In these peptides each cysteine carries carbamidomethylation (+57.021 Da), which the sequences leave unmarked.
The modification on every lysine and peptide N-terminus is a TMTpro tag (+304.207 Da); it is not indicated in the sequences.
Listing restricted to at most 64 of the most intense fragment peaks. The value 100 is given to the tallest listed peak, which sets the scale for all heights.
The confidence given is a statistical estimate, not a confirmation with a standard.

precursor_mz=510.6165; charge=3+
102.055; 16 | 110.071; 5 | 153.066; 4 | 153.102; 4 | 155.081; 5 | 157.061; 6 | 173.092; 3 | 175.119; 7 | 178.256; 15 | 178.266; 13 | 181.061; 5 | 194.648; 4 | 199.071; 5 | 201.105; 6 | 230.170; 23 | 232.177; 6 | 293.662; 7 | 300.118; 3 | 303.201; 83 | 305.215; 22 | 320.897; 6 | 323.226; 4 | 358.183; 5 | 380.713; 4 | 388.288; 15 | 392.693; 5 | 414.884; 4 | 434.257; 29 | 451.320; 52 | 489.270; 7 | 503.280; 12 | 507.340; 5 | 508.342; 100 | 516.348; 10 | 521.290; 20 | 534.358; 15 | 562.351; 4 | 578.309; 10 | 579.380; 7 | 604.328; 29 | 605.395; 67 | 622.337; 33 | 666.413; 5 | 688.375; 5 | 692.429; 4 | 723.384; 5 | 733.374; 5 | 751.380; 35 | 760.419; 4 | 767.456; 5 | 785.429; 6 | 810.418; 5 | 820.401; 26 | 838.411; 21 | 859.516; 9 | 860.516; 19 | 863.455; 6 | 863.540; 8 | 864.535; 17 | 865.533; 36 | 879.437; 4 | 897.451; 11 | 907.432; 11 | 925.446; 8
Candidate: ESTESSPGK
Probability: 99%
PTMs: only the fixed ones
Formula: C52[13C]14H110N12[15N]4O24
Calculated monoisotopic mass: 1528.8230 Da
Precursor mass error: +3.1 ppm
Matched intensity: 64%
Bond coverage: 8 of 8
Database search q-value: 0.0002
Organism: Mus musculus
Residues whose order the peaks leave open: none
Peak labels: 451.320 y1, 508.342 y2, 605.395 y3, 303.201 y3^2+, 692.429 y4, 434.257 b1, 521.290 b2, 622.337 b3, 751.380 b4, 838.411 b5, 925.446 b6, 503.280 b2-18, 604.328 b3-18, 733.374 b4-18, 820.401 b5-18, 907.432 b6-18, 723.384 a4, 810.418 a5, 897.451 a6, 155.081 internal PG, 102.055 imm E, 305.215 tag ion

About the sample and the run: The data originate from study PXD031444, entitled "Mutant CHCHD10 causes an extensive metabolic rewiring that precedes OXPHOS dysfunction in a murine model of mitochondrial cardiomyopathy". The sample originates from Mus musculus. Conditions of this sample: material: heart. Proteolysis was carried out with trypsin. MS/MS on Orbitrap Fusion Lumos, fragmentation by HCD.